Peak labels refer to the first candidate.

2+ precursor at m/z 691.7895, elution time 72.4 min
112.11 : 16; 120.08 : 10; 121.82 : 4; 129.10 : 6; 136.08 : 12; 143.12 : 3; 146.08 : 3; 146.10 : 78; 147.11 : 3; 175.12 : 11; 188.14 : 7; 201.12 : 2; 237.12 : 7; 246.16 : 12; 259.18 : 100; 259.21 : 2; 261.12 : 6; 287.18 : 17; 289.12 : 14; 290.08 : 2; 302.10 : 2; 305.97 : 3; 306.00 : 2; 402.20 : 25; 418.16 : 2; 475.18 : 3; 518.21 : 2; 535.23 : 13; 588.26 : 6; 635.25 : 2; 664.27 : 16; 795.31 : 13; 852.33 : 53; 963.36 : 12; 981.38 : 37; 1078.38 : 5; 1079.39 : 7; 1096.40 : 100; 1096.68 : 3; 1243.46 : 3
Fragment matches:
| m/z | ion |
|---|---|
| 112.11 | a1 |
| 120.08 | immonium F |
| 175.12 | y1 |
| 246.16 | y2 |
| 259.18 | a2 |
| 287.18 | b2 |
| 290.08 | int(EC[Carbamidomethyl]) |
| 302.10 | int(DEG) |
| 402.20 | b3 |
| 518.21 | y4-NH3 |
| 535.23 | y4 |
| 588.26 | b5 |
| 664.27 | y5 |
| 795.31 | y6 |
| 852.33 | y7 |
| 963.36 | y8-H2O |
| 981.38 | y8 |
| 1078.38 | y9-H2O |
| 1079.39 | y9-NH3 |
| 1096.40 | y9 |
| 1243.46 | y10 |
Top hit: [Delta:H(2)C(2)]-LFDEGMEC[Carbamidomethyl]EAR (prob. 70%)

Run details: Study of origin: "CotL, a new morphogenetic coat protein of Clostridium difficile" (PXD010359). Species of origin: Clostridioides difficile 630. Sample conditions: strain: 630; material: spores; extract: total spore proteins, urea 8 M. The sample was digested using trypsin. Fragmentation was carried out by HCD, with Q Exactive HF as the instrument.